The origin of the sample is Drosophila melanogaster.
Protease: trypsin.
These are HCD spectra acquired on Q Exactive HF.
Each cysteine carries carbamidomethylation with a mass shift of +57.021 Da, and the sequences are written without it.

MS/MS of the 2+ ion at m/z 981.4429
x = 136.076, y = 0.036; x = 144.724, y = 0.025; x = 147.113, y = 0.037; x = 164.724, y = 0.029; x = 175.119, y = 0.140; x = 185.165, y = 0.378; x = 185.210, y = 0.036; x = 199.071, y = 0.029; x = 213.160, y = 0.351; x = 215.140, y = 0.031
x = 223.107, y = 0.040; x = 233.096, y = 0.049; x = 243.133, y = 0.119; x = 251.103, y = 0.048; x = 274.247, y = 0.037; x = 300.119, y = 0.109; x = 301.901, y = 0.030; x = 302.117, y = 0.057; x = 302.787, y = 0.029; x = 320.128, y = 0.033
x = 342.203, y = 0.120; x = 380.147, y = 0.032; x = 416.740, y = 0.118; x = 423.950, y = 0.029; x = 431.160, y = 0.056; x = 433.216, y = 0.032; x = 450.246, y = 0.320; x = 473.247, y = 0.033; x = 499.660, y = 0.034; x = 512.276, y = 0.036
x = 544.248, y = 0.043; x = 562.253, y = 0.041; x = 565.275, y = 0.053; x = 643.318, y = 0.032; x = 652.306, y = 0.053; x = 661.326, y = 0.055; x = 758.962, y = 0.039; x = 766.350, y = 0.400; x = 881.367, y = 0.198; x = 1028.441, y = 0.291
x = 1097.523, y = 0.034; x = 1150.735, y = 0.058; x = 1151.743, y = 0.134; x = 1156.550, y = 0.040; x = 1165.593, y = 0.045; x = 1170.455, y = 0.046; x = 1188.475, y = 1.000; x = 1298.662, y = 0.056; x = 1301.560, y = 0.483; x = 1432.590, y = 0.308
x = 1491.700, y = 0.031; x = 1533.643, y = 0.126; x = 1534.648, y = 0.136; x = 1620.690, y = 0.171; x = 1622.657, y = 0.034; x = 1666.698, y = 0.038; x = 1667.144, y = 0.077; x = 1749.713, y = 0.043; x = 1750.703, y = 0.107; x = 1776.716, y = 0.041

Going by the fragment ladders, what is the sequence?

The precursor at m/z 981.4429, charge 2+, has a neutral mass of 1960.871 Da.

y fragments, read from the C-terminus, starting with one water and one proton (19.018):
y1 175.119: +156.101 = R
y3 450.246: +275.127 = a gap that may be F + Q, or K + M(+15.99) (this step gives no order)
y4 565.275: +115.029 = D
y5 652.306: +87.031 = S
y6 766.350: +114.044 = N
y7 881.367: +115.017 = D
y8 1028.441: +147.074 = F
y9 1188.475: +160.034 = C(+57.02)
y10 1301.560: +113.085 = L/I
y11 1432.590: +131.030 = M
y12 1533.643: +101.053 = T
y13 1620.690: +87.047 = S
y14 1749.713: +129.023 = E
From: last y ion; to: whole peptide (MH+); difference: 212.17 = a gap that may be L/I + V (this step gives no order)

b ladder, starting at 1.007 for a proton, read from the N-terminus:
b2 213.160: +212.153 = a gap that may be L/I + V (this step gives no order)
b3 342.203: +129.043 = E
b ion 661.326: +319.123 = a gap (residues unknown)

The steps fix {212.153}ESTMLCFDNSD{275.127}R, where a mass stands for residues that they leave open. Leu and Ile weigh the same, so both are written L.

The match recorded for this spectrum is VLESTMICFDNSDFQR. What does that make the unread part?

212.153 = VL (calculated 212.152)
275.127 = FQ (calculated 275.127)
The peptide's calculated mass is 1960.866 Da.

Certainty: almost certain
Peak assignments: {"y1": 175.119, "a2": 185.165, "b2": 213.160, "int(LE-CO)": 215.140, "int(TM)": 233.096, "int(LE)": 243.133, "int(STM-H2O)": 302.117, "int(STM)": 320.128, "b3": 342.203, "y3-NH3": 433.216, "y3": 450.246, "b5-H2O": 512.276, "y4": 565.275, "b6-H2O": 643.318, "y5": 652.306, "b6": 661.326, "y6": 766.350, "y7": 881.367, "y8": 1028.441, "y9-H2O": 1170.455, "y9": 1188.475, "y10": 1301.560, "y11": 1432.590, "y12": 1533.643, "y12+i": 1534.648, "y13": 1620.690, "y14": 1749.713}